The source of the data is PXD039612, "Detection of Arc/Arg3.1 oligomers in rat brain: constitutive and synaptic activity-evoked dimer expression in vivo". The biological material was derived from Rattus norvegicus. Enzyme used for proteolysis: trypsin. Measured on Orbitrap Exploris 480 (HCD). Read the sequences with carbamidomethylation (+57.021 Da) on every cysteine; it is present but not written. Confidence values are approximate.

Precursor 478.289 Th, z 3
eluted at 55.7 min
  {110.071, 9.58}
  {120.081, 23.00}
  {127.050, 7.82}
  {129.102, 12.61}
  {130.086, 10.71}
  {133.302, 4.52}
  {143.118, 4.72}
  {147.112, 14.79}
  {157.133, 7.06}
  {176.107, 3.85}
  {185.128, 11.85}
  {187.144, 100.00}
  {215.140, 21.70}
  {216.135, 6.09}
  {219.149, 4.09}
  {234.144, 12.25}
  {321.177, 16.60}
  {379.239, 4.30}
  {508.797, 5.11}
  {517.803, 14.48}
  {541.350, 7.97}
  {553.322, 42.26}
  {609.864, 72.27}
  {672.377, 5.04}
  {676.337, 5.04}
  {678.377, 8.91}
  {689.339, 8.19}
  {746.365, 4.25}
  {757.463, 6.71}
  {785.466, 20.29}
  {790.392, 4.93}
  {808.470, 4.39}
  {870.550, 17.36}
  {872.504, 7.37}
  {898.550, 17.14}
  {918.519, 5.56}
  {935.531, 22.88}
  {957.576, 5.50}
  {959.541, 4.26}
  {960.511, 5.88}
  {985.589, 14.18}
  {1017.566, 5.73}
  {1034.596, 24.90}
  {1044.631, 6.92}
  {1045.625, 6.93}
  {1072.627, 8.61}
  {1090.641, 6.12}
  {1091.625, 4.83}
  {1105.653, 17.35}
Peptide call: TILAVTRPFISSK (very likely, 85%); alternatively TLLAVTRPFISSK (long shot, 10%)
The I/L forms fit the peaks equally well.
PTMs: none; Elemental formula: C66H113N17O18; Backbone bonds with an ion: 8 of 12; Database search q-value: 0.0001
Fragment ions, taking the likeliest candidate: 120.081: Imm-F; 129.102: y1-H2O; 130.086: y1-NH3; 147.112: y1; 157.133: internal LA-CO; 185.128: internal LA; 187.144: a2; 215.140: b2; 216.135: y2-H2O; 234.144: y2; 321.177: y3; 508.797: y9-H2O 2+; 517.803: y9 2+; 553.322: y10 2+; 609.864: y11 2+; 678.377: y6; 918.519: y8-NH3; 935.531: y8; 1017.566: y9-NH3; 1034.596: y9; 1105.653: y10